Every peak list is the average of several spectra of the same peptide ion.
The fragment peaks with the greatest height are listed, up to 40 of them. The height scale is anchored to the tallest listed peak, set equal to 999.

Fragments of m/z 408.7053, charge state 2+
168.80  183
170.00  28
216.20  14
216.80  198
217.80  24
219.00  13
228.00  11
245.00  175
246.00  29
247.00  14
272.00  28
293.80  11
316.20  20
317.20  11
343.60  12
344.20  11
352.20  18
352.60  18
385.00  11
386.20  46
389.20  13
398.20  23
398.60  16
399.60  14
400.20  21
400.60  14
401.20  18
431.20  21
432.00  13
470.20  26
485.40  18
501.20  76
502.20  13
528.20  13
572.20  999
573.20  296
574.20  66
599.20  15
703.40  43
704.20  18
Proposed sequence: IMADNPR
ID confidence: very strong, 99%
Other candidates: n/a
Mods: none; Formula: C33H57N11O11S; Monoisotopic mass: 815.3960 Da; Share of listed intensity explained: 66%; Backbone bonds with an ion: 5 of 6; Order taken from the database: P6-R7
Peak assignments:
b2 245.00
y2 272.00
b3 316.20
y3 386.20
b4 431.20
y4 501.20
y4 isotope 502.20
y5 572.20
y5 isotope 573.20
y6 703.40

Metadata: The analysed material came from Danio rerio. Fragmented using CID. Fragment tolerance: 0.5 m/z.